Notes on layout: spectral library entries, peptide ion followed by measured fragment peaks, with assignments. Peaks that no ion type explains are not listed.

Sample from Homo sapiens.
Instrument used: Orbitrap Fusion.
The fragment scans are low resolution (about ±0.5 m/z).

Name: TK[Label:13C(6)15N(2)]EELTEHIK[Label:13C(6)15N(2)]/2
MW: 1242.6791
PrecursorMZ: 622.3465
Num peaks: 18
137.07 100 y1-H2O+
155.07 15 y1+
220.11 8 b2-H2O+
238.16 18 b2+
251.09 6 y2-NH3+
268.14 9 y2+
349.21 5 b3-H2O+
367.15 10 b3+
405.25 13 y3+
488.72 7 b8++
571.85 14 y9++
635.32 10 y5+
748.44 11 y6+
877.52 18 y7+
878.45 12 y7+ isotope
976.48 6 b8+
988.48 9 y8-H2O+
1006.50 31 y8+
Match confidence: confident

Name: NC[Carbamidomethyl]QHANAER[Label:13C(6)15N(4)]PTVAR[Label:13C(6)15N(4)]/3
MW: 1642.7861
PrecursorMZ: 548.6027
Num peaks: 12
167.05 8 y1-H2O+
185.04 18 y1+
275.07 14 b2+
451.33 24 y8-H2O++ or y12-H2O+++
460.27 17 y8++
517.44 39 y9++
523.13 16 b4-NH3+
537.29 13 b9-H2O++
553.06 100 y10++ or y5+
621.18 60 y11++
685.46 49 y12++
765.50 9 y13++
Match confidence: confident

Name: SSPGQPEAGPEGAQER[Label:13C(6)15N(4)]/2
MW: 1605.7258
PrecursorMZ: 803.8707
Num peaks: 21
185.13 3 y1+
255.12 6 b3-NH3+
439.22 4 b5-H2O+
457.19 4 b5+
570.30 7 y5+
630.93 6 y12-H2O++
699.35 3 y6+
717.06 20 y14++
796.45 9 y7+
797.43 4 y7+ isotope
853.40 20 y8+
854.37 7 y8+ isotope
924.48 17 y9+
925.45 6 y9+ isotope
1053.57 5 y10+
1054.45 3 y10+ isotope
1132.48 5 y11-H2O+
1150.52 100 y11+
1151.51 60 y11+ isotope
1335.60 5 y13+
1336.62 2 y13+ isotope
Match confidence: confident